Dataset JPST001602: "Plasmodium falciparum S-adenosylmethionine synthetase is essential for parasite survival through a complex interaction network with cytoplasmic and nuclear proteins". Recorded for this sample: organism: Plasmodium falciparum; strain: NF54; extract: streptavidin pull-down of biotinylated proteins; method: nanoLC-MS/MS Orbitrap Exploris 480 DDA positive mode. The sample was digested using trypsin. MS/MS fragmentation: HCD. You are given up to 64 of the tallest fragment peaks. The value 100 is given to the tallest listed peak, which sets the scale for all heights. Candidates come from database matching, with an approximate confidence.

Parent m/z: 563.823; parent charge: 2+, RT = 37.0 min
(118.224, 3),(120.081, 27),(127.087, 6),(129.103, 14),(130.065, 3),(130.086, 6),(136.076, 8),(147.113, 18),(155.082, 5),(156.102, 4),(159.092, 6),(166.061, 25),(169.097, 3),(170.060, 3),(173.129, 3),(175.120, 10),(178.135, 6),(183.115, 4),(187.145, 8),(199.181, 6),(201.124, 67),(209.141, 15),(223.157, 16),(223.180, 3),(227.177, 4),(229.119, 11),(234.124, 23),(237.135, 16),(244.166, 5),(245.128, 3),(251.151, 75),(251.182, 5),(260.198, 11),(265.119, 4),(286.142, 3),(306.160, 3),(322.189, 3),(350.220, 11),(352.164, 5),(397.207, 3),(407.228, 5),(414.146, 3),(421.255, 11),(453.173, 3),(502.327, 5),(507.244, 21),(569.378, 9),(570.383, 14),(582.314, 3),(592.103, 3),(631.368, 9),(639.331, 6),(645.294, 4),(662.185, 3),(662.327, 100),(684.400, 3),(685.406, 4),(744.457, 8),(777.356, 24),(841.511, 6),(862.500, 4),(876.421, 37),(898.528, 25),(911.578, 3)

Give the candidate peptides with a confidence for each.
1. DIGPIEELIK | 99%

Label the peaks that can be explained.
y(1)-H2O: 129.103
y(1)-NH3: 130.086
y(1): 147.113
a(2): 201.124
b(2): 229.119
y(2): 260.198
b(3): 286.142
internal-GPIE: 397.207
y(7)++: 421.255
y(4): 502.327
internal-PIEEL: 582.314
y(5): 631.368
y(6): 744.457
y(7): 841.511
y(8): 898.528
Probably co-isolated: LHVDPENFR (2+), giving y(1) 175.120, b(2) 251.151, y(2) 322.189, b(3) 350.220, y(5) 662.327, y(6) 777.356, y(7) 876.421